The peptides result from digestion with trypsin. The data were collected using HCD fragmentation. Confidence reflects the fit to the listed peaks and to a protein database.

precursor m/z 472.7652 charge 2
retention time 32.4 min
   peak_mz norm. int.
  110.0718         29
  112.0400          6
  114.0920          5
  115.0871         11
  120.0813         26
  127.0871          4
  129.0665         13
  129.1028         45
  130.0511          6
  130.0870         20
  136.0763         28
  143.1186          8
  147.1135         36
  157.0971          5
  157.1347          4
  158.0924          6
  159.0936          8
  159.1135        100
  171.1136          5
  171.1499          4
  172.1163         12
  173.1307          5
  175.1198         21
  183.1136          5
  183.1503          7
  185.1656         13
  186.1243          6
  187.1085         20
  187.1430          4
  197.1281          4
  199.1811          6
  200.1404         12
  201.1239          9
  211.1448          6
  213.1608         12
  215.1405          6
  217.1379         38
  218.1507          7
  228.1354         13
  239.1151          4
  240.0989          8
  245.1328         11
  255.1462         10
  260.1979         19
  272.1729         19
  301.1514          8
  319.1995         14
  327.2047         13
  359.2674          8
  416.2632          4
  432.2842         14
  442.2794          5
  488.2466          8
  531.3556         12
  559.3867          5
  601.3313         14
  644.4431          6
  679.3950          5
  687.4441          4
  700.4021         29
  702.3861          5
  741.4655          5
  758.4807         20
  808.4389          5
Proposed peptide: MIVLSEPR 98%
Modifications: none; Precursor mass error: -0.3 ppm; Bonds covered: 5 of 7
Assignments: y(1) (175.12), y(2) (272.17), y(4) (488.25), y(5) (601.33), y(6) (700.40), b(2) (245.13), y(1)-NH3 (158.09), y(2)-NH3 (255.15), a(2) (217.14)
Looks chimeric with: SVNLVLTAK (2+, m/z 472.79): y(1) (147.11), b(2) (187.11), y(2) (218.15), b(3) (301.15), y(3) (319.20), y(4) (432.28), y(5) (531.36), y(7) (758.48)